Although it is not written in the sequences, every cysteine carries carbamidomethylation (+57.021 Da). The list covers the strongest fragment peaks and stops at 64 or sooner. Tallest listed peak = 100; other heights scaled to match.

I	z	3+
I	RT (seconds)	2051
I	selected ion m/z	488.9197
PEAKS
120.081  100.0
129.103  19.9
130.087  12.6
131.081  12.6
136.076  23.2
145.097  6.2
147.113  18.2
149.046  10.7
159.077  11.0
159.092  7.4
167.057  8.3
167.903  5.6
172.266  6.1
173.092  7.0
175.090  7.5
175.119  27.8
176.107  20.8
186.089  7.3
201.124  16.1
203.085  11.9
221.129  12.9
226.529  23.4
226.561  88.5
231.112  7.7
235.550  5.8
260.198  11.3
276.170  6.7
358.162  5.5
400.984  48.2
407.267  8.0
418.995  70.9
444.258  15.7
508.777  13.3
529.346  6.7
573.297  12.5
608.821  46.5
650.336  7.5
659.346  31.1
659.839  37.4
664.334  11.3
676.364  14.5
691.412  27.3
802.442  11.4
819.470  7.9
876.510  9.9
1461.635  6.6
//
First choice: FTAEESRDLIQR
How sure: very strong, 99%
Modified residues: none; Precursor mass error: +0.3 ppm; Bond coverage: 7 of 11; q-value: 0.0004; Residues whose order the peaks leave open: S6-D8, L9-Q11
Fragment annotation:
imm(F): 120.081
y1: 175.119
a2: 221.129
b2-H2O: 231.112
y7++: 444.258
y8++: 508.777
y4: 529.346
y9++: 573.297
y10++: 608.821
y11-H2O++: 650.336
y11++: 659.346

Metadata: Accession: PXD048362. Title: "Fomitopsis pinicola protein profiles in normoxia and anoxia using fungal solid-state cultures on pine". This sample is of Fomitopsis pinicola origin. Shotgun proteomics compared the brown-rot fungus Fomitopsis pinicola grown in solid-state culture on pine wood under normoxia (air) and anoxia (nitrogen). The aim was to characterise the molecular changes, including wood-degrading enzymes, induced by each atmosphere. Proteins were digested with trypsin. Acquisition was done on Orbitrap Exploris 480.